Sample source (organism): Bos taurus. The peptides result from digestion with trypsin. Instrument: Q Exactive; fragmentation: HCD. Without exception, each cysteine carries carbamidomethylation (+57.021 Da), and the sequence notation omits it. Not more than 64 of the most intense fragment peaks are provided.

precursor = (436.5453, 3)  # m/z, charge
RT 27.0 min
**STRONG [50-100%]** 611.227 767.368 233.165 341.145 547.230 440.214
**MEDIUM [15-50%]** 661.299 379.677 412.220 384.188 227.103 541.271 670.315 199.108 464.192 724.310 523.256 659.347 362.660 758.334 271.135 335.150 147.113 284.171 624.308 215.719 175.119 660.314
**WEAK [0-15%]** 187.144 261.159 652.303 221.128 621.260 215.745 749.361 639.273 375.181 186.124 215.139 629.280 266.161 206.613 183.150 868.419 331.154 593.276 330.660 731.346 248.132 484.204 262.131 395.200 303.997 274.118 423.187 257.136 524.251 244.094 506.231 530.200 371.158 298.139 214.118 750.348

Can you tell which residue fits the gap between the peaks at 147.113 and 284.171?
Subtraction gives 137.058, which matches the residue mass of histidine (H) (137.059).

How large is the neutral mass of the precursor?
Mass (neutral) 1306.614 Da, computed as (m/z − 1.00728) × 3.

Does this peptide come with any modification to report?
Negative.

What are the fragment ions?
341.145 → b3+
440.214 → b4+
412.220 → a4+
384.188 → y6++
227.103 → b2+
670.315 → y5+
199.108 → a2+
523.256 → b5-H2O+
147.113 → y1+
284.171 → y2+
652.303 → y5-H2O+
621.260 → internal PEEQH
749.361 → y6-H2O+
375.181 → y6-H2O++
186.124 → internal NV-CO
266.161 → y2-H2O+
868.419 → y7+
484.204 → internal PEEQ
262.131 → y4-H2O++
395.200 → y3-NH3+
423.187 → b4-NH3+
524.251 → y4-NH3+
244.094 → internal EN
214.118 → internal NV
750.348 → y6-NH3+

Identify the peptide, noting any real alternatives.
- PENVTPEEQHK (0.99)

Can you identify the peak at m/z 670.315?
Assignment for m/z 670.315: y5+, i.e. the last 5 residues (EEQHK), charge 1+.

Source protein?
Serpin A3-6 (SERPINA3-6, A2I7N2), residues 27 to 37; it is shared, with other genes numbering 3.